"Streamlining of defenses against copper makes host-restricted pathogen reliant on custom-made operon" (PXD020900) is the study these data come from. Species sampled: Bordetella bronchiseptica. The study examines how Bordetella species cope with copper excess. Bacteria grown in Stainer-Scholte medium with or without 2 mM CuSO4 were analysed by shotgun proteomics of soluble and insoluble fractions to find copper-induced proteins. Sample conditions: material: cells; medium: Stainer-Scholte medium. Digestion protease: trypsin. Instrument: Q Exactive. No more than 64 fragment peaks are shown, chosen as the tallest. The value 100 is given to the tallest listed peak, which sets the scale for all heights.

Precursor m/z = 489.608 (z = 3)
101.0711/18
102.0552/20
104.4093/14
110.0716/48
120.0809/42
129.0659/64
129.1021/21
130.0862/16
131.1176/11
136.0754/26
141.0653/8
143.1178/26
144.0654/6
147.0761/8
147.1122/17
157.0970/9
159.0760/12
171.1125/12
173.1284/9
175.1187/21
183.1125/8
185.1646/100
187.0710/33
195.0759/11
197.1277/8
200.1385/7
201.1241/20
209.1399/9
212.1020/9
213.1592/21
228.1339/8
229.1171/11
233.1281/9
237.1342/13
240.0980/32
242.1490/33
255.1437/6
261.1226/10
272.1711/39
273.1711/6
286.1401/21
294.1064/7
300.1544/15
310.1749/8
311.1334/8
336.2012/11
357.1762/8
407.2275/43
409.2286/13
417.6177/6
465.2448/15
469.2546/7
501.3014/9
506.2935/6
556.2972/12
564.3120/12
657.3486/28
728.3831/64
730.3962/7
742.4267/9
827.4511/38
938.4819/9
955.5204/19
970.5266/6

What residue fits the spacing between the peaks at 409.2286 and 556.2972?
A residue mass of 147.0684, that of phenylalanine (F), matches the observed gap of 147.0686.

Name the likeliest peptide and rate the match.
LVGELQVATFHPR (confident)

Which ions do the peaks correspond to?
101.0711: imm(Q), 102.0552: imm(E), 110.0716: imm(H), 120.0809: imm(F), 175.1187: y1, 185.1646: a2, 213.1592: b2, 255.1437: y2-17, 272.1711: y2, 286.1401: int(VGE), 300.1544: int(GEL), 409.2286: y3, 469.2546: y8-18^2+, 556.2972: y4, 657.3486: y5, 728.3831: y6, 827.4511: y7, 938.4819: y8-17